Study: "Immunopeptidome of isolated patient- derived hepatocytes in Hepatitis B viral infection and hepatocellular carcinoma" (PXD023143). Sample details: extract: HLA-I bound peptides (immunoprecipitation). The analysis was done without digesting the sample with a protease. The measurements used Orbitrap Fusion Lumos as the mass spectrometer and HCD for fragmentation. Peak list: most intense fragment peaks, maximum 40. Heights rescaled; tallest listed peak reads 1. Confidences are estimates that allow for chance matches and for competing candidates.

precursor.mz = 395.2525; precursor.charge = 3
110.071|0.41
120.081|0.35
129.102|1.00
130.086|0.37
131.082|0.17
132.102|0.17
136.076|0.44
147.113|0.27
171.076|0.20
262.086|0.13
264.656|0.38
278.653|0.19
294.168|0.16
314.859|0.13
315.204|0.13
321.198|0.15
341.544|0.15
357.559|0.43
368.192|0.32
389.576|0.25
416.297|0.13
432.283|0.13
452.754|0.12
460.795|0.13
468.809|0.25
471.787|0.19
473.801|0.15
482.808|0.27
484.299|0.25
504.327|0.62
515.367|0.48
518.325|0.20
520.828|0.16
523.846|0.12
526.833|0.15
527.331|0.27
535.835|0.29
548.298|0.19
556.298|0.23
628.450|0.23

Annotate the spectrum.
- 110.071: Imm-H
- 132.102: y(1)
- 136.076: Imm-Y
- 278.653: b(4)^2
- 294.168: b(2)
- 389.576: precursor-NH3^3
- 416.297: y(3)
- 515.367: y(4)
- 523.846: y(8)^2
- 526.833: b(8)^2
- 556.298: b(4)
- 628.450: y(5)

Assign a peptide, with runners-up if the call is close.
HRVYLVRKL - 0.99

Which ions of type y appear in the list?
y1, y3, y4, y5 and y8.